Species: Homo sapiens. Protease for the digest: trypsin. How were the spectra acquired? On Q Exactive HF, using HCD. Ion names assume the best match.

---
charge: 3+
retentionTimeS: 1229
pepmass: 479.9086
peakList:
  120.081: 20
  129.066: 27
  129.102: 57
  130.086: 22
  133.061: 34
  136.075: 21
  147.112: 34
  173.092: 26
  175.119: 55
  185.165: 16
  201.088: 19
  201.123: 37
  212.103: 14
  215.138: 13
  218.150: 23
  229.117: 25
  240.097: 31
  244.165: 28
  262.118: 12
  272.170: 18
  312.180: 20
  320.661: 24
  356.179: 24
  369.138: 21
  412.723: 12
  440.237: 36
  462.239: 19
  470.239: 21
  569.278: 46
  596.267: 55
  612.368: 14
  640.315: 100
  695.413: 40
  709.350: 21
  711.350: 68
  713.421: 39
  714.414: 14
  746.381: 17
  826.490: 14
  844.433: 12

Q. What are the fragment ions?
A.
y1: 175.119
y2: 312.180
y3: 440.237
y4: 569.278
y5: 640.315
y5^2: 320.661
y6: 711.350
y6^2: 356.179
y7^2: 412.723
y8^2: 470.239
b2-NH3: 240.097
b3-NH3: 369.138
b5-H2O: 596.267
b6-H2O: 709.350
internal AE-CO: 173.092
internal AE: 201.088
internal LD-CO: 201.123
internal LD: 229.117

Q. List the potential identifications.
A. QQELDLAAEQHR, probability 99%